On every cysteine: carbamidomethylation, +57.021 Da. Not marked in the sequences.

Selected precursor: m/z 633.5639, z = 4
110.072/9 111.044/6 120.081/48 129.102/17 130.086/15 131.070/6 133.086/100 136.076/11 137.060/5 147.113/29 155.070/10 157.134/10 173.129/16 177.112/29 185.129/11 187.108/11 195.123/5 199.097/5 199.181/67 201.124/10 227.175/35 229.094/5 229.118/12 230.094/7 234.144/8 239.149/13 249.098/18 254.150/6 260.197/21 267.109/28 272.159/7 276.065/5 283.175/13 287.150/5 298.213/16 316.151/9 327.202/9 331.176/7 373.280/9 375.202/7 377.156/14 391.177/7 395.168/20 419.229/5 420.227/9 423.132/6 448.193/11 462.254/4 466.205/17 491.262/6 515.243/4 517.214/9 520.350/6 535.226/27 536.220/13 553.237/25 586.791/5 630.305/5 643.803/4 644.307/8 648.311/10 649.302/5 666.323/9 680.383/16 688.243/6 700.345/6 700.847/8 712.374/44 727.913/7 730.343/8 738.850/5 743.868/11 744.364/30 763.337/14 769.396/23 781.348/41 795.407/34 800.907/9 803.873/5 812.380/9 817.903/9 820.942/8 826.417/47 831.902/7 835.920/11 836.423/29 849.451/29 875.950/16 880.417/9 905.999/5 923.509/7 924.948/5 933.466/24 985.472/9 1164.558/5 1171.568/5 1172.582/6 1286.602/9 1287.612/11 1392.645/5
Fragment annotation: 147.113: y1 +K; 260.197: y2 +I; 373.280: y3 +L; 520.350: y4 +F; 680.383: y5 +C; 795.407: y6 +D; 712.374: y11^2; 769.396: y12^2 +N; 826.417: y13^2 +N; 875.950: y14^2 +V; 933.466: y15^2 +D; 267.109: b2 +EH; 395.168: b3 +Q; 466.205: b4 +A; 553.237: b5 +S; 666.323: b6 +L; 781.348: b7 +D; 391.177: b7^2; 880.417: b8 +V; 738.850: b13^2; 812.380: b14^2 +F; 129.102: y1-H2O; 130.086: y1-NH3; 817.903: y13-NH3^2; 924.948: y15-NH3^2; 249.098: b2-H2O; 377.156: b3-H2O; 448.193: b4-H2O; 535.226: b5-H2O; 648.311: b6-H2O; 763.337: b7-H2O; 803.873: b14-NH3^2; 173.129: int. SL-CO; 199.181: int. LI-CO; 201.124: int. SL; 227.175: int. LI; 229.094: int. NN; 229.118: int. LD; 254.150: int. ASL-H2O; 272.159: int. ASL; 276.065: int. DC; 316.151: int. SLD; 423.132: int. DCF; 536.220: int. FIDC; 744.364: int. PRDFID; 110.072: immonium H; 120.081: immonium F
Peptide call: EHQASLDVNNPRDFIDCFLIK
Confidence: 99%
Mods: only the fixed ones
Intensity explained: 60%
Bonds covered: 17 of 20
Protein match: Cytochrome P450 2C8 (CYP2C8, P10632)
Neutral mass: 2530.226 Da
Residues the ladder does not order: E1-H2, P11-D13

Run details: The sample originates from Homo sapiens. Recorded for this sample: method: Q Exactive, LC-MS/MS. Protease for the digest: trypsin. Precursor fragmentation: HCD.